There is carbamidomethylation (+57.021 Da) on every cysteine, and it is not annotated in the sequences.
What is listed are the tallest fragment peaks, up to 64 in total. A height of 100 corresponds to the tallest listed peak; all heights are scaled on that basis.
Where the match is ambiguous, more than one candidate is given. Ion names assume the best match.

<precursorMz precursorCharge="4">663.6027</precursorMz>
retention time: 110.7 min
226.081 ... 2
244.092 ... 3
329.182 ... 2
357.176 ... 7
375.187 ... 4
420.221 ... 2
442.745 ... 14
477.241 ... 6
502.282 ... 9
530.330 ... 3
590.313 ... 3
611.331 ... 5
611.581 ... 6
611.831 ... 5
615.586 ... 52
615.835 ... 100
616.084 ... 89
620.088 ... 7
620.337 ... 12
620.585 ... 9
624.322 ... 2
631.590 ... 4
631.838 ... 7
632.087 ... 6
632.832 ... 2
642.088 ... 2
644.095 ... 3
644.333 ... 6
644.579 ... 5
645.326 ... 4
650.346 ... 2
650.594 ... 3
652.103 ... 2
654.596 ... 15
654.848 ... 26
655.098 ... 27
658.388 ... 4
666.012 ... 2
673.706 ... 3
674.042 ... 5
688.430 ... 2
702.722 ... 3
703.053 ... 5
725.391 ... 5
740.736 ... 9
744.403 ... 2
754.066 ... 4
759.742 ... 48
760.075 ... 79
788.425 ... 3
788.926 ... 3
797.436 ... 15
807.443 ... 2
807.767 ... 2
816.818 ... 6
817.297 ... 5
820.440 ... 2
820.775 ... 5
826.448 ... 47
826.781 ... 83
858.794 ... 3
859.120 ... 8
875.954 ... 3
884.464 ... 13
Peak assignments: 826.781 y22+++ M+1, 760.075 y20+++ M+1, 759.742 y20+++, 826.448 y22+++, 797.436 y21+++, 442.745 y7++, 884.464 b17++, 620.337 y22++++ M+1, 740.736 y19+++, 620.585 y22++++ M+2, 620.088 y22++++, 357.176 b4-H2O, 703.053 y18+++ M+1, 674.042 y17+++ M+1, 658.388 y5, 375.187 b4, 244.092 b3-H2O, 702.722 y18+++, 530.330 y4, 673.706 y17+++, 875.954 b17-NH3++
Plausible peptides:
1. SSSLGNSPDRGPLRPFVPEQELLR, 90%
PTMs: none
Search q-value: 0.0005
Protein match: Alpha-tubulin N-acetyltransferase 1 (Atat1, Q8K341)
Measured neutral mass: 2650.382 Da

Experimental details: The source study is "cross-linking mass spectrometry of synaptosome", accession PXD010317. The sample is from Mus musculus. Sample conditions: run type: fraction series; strain: C57BL/6; material: hippocampus; extract: synaptosome fraction; treatment: DSSO cross-linking; fraction: SCX fraction 17. The protease used was trypsin. MS2 spectra: CID, acquired on LTQ Orbitrap Elite.